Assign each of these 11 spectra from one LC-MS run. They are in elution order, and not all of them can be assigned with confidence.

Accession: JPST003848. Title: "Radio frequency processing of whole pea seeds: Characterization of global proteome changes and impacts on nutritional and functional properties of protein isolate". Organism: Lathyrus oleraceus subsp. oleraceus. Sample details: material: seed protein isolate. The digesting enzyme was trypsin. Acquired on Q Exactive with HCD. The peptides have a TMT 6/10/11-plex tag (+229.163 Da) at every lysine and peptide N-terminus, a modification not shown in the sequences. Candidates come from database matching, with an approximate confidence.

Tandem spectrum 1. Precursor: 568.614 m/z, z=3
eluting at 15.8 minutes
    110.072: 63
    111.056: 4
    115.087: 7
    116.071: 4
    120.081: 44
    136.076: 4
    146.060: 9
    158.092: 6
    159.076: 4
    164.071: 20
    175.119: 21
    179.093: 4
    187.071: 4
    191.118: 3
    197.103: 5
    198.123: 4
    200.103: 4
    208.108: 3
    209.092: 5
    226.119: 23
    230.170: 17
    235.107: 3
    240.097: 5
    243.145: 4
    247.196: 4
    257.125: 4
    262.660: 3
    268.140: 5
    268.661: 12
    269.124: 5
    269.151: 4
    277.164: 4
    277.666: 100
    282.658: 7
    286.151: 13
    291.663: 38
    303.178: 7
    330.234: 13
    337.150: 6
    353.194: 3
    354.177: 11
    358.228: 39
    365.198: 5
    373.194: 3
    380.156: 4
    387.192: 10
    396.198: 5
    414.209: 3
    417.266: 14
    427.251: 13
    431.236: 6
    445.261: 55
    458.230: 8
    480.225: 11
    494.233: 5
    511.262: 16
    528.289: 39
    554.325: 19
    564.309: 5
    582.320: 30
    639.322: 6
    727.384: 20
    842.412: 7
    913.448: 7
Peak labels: nothing assigned
Top hit: no reliable match

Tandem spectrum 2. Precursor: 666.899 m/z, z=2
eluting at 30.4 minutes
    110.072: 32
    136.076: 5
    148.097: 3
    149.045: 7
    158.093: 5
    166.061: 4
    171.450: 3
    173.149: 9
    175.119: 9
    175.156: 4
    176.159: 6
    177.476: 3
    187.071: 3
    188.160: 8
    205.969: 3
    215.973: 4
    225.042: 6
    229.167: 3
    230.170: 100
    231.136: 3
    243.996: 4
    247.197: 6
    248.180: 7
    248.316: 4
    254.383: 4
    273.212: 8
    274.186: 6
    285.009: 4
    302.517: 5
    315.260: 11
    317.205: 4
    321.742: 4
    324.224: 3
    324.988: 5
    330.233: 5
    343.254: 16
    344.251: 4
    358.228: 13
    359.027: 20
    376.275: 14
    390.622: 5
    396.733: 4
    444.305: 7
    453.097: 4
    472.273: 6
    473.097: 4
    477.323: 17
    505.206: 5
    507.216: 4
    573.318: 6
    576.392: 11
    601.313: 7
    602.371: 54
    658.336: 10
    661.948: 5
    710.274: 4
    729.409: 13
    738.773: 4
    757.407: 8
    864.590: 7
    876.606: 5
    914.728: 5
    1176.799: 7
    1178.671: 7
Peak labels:
- 230.170: cleaved tag
- 330.233: a1
- 358.228: b1
- 376.275: y1
- 472.273: b2
- 477.323: y2
- 573.318: a3
- 576.392: y3
- 601.313: b3
- 658.336: b4
- 729.409: a5
- 757.407: b5
Top hit: QNEGVVTK [90%]
Molecular formula: C52[13C]8H103N13[15N]2O18
Matched intensity: 36%
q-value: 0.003

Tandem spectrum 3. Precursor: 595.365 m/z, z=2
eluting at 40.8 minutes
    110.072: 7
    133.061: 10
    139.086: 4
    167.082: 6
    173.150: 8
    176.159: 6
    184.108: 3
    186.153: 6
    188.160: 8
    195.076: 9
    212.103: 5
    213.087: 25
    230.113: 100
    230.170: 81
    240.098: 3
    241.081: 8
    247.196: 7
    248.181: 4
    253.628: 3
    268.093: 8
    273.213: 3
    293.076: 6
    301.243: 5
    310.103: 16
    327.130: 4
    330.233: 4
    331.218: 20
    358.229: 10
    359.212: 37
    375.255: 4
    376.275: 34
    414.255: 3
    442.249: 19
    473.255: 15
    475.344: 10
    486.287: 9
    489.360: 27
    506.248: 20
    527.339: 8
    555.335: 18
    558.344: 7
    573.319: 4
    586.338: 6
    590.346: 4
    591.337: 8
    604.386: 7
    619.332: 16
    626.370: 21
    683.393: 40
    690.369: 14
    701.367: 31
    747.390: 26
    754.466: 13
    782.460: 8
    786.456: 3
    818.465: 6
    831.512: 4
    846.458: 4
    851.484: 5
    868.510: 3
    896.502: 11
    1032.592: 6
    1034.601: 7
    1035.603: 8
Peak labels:
- 230.170: cleaved tag
- 331.218: a1
- 359.212: b1
- 376.275: y1
- 473.255: b3
- 489.360: y2
- 701.367: b5
- 831.512: y6
Top hit: EGGEVLK [25%]; none of these [75%]

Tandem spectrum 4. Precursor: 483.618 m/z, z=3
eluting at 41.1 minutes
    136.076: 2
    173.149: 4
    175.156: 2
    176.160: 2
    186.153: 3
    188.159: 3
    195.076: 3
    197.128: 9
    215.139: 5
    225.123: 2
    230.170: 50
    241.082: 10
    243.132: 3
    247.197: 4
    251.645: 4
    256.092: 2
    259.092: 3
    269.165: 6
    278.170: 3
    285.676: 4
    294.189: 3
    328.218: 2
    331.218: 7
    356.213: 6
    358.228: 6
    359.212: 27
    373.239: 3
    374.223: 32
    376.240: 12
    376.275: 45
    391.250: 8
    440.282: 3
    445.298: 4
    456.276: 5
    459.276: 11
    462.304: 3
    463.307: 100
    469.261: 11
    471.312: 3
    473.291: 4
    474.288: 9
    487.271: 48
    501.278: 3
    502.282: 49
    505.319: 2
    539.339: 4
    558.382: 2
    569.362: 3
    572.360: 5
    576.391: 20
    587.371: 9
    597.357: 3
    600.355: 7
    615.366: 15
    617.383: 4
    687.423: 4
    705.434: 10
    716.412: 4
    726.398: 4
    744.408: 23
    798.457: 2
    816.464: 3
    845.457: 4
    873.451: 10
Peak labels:
- 230.170: cleaved tag
- 373.239: a2
- 376.275: y1
- 474.288: y6^2+
- 502.282: b3
- 505.319: y2
- 587.371: a4
- 597.357: b4-H2O
- 615.366: b4
- 687.423: y4-H2O
- 705.434: y4
- 716.412: a5
- 726.398: b5-H2O
- 744.408: b5
- 816.464: y5-H2O
Top hit: NGTIEVTEK [75%]; none of these [25%]

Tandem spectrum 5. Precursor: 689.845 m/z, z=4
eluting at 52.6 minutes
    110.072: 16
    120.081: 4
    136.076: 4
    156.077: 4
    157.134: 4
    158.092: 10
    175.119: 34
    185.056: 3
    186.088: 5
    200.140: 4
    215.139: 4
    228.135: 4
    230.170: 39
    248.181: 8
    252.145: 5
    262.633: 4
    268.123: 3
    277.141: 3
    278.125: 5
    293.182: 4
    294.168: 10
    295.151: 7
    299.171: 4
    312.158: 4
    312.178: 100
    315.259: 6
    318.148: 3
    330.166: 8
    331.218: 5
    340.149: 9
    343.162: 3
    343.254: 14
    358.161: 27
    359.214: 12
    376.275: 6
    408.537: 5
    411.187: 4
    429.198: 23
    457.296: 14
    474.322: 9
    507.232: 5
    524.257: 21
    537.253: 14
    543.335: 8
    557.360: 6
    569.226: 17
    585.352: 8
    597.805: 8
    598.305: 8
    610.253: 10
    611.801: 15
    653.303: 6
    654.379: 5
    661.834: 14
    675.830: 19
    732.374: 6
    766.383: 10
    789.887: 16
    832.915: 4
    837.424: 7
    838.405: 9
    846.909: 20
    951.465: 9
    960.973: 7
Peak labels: nothing assigned
Top hit: unidentified

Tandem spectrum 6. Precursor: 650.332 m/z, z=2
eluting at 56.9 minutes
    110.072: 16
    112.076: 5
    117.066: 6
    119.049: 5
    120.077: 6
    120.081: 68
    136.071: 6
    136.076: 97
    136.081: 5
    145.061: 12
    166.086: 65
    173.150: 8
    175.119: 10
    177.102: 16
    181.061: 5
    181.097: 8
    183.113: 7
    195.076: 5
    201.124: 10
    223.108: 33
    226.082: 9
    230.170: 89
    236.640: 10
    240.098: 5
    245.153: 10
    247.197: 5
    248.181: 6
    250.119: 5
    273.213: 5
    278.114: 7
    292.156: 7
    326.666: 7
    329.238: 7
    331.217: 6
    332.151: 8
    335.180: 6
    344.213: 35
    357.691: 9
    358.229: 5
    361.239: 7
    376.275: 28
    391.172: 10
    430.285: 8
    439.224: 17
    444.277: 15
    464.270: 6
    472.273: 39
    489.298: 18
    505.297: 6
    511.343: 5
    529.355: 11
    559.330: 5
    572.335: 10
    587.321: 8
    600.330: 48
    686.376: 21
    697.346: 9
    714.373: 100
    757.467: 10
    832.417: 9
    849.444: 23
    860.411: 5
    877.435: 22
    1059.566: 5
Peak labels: nothing assigned
Top hit: unknown

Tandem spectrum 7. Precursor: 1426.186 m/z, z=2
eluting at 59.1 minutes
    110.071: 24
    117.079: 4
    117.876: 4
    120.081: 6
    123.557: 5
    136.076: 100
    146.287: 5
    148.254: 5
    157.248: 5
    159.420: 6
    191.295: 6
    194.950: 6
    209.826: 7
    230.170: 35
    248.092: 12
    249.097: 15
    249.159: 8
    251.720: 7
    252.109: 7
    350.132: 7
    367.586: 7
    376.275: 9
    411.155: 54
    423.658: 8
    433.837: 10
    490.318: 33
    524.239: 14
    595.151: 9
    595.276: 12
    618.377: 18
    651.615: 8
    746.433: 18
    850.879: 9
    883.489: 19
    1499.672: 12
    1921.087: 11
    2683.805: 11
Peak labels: nothing assigned
Top hit: unknown

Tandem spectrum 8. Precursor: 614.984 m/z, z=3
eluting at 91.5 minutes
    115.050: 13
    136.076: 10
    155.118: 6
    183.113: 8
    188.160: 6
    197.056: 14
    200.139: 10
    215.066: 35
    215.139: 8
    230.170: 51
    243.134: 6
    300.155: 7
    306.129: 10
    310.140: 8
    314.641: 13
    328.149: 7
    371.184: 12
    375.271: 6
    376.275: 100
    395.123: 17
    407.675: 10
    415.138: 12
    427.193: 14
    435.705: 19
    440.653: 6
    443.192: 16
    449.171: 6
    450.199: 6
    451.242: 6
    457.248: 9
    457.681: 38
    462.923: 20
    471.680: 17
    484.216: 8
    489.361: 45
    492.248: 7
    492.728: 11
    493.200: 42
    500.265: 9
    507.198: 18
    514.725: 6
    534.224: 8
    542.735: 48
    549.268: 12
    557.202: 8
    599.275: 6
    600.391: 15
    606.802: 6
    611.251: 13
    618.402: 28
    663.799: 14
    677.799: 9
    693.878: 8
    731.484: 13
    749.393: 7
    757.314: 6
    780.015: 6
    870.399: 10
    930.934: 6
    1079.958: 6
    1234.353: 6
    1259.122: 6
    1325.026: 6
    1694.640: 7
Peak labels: nothing assigned
Top hit: unassigned

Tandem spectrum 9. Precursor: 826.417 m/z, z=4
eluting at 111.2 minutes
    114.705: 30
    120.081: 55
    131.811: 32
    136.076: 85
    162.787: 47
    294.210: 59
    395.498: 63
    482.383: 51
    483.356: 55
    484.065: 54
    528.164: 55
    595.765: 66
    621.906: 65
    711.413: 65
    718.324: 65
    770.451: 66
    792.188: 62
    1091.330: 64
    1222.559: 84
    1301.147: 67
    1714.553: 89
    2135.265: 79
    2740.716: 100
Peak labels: nothing assigned
Top hit: not identified

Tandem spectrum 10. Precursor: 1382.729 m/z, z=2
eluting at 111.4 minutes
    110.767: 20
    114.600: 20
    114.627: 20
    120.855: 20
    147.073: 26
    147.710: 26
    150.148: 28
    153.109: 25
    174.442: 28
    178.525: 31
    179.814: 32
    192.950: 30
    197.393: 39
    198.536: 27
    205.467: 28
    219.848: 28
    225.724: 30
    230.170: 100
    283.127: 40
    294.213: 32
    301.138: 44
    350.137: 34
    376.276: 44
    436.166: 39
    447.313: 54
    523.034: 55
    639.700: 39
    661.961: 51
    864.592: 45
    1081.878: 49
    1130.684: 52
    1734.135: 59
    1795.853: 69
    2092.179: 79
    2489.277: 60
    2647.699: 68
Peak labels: nothing assigned
Top hit: unassigned

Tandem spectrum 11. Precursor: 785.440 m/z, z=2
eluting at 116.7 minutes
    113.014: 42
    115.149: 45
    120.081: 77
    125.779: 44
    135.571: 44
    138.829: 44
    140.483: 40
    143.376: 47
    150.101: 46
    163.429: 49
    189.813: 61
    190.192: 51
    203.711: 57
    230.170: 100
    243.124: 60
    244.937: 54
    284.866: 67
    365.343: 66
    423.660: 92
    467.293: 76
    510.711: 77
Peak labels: nothing assigned
Top hit: unassigned